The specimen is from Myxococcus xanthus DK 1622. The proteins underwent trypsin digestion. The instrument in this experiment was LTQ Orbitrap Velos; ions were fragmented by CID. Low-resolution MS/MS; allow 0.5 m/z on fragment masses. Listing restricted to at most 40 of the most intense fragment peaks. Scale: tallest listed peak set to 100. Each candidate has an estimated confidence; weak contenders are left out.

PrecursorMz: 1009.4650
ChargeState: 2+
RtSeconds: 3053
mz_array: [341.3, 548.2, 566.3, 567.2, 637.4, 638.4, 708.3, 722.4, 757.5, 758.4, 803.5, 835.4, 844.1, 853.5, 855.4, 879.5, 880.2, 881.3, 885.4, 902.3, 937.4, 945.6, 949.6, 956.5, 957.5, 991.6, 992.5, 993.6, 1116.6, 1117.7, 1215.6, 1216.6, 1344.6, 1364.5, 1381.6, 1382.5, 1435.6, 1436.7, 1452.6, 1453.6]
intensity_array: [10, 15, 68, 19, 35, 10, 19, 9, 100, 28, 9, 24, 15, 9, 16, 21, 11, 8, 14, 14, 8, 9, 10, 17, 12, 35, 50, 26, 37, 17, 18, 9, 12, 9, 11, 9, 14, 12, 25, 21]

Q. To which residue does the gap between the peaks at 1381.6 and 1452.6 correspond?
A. The gap equals 71.0 and corresponds to alanine (A), which has a residue mass of 71.0.

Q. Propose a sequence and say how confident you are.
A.
- PYAGGNNEVC[+57.0215]TFAAPQHGK	99%

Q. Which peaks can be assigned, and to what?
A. 341.3 y3 | 548.2 y5-H2O | 566.3 y5 | 567.2 y5 isotope | 637.4 y6 | 638.4 y6 isotope | 708.3 y7 | 803.5 b8 | 844.1 y16 2+ | 855.4 y8 | 879.5 y17 2+ | 885.4 b9-NH3 | 902.3 b9 | 956.5 y9 | 957.5 y9 isotope | 1116.6 y10 | 1117.7 y10 isotope | 1215.6 y11 | 1216.6 y11 isotope | 1344.6 y12 | 1364.5 b13-NH3 | 1381.6 b13 | 1382.5 b13 isotope | 1435.6 b14-NH3 | 1436.7 b14-NH3 isotope | 1452.6 b14 | 1453.6 b14 isotope

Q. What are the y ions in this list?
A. y3, y5, y6, y7, y8, y9, y10, y11, y12, y16 and y17.